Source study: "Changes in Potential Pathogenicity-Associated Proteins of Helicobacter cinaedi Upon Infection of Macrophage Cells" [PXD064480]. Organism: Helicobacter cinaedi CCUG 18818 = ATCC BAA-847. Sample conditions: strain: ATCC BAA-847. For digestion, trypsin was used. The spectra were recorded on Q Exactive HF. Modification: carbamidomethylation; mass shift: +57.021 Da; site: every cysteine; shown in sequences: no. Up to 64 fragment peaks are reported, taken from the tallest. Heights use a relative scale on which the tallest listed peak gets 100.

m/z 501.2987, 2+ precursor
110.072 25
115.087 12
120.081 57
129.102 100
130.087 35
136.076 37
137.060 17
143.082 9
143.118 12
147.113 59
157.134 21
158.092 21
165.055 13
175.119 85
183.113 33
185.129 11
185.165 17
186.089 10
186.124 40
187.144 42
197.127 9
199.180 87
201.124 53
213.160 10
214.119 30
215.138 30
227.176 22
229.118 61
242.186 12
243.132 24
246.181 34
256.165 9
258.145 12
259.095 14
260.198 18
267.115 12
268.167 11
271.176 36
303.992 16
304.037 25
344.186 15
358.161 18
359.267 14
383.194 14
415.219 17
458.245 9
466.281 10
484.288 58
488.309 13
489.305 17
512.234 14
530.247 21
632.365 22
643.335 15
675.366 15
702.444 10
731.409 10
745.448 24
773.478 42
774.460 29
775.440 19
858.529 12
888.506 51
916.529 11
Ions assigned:
129.102 y1-H2O
130.087 y1-NH3
147.113 y1
201.124 a2
229.118 b2
246.181 y2
359.267 y3
383.194 b4-H2O
415.219 internal ATLE
488.309 y4
643.335 b6
702.444 y6
773.478 y7
888.506 y8
Peptide call: IDATLEIVK, 99%
Modifications: none
Precursor error: +2.4 ppm
Share of listed intensity explained: 31%
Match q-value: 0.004
Protein: Tol-Pal system beta propeller repeat protein TolB (tolB, A0AAI8MJC0)
Position in protein: 17-25